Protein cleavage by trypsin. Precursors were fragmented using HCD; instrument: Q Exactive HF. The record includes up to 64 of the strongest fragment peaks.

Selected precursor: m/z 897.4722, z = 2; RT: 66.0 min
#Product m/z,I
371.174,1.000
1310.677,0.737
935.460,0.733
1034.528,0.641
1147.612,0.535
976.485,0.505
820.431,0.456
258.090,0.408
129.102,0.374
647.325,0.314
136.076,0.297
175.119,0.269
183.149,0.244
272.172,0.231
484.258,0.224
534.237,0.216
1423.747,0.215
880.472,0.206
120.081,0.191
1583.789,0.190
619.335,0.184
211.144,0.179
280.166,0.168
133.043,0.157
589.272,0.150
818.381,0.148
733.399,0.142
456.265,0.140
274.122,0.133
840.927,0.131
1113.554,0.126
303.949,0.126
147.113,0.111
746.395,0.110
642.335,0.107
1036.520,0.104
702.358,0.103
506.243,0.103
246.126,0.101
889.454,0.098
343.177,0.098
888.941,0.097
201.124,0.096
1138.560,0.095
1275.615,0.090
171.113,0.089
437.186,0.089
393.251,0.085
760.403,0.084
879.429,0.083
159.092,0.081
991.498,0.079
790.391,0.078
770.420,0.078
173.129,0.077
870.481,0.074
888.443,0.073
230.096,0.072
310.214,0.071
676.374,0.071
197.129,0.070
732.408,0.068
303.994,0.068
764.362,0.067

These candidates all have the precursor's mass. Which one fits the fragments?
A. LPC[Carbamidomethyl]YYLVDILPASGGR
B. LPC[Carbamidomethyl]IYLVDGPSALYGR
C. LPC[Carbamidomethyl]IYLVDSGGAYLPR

Choice C (LPC[Carbamidomethyl]IYLVDSGGAYLPR).

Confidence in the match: confident
Explained peaks: {"371.174": "b(3)", "1310.677": "y(12)", "935.460": "y(9)", "1034.528": "y(10)", "1147.612": "y(11)", "820.431": "y(8)", "258.090": "internal-PC[Carbamidomethyl]", "647.325": "b(5)", "136.076": "immonium Y", "175.119": "y(1)", "183.149": "a(2)", "272.172": "y(2)", "484.258": "b(4)", "534.237": "internal-PC[Carbamidomethyl]IY", "1423.747": "y(13)", "1583.789": "y(14)", "211.144": "b(2)", "133.043": "immonium C(cam)", "733.399": "y(7)", "456.265": "a(4)", "274.122": "internal-C[Carbamidomethyl]I", "840.927": "y(15)++", "746.395": "internal-PC[Carbamidomethyl]IYLV", "246.126": "internal-C[Carbamidomethyl]I-CO", "343.177": "a(3)", "437.186": "internal-C[Carbamidomethyl]IY", "760.403": "b(6)", "230.096": "internal-PC[Carbamidomethyl]-CO", "676.374": "y(6)", "732.408": "a(6)"}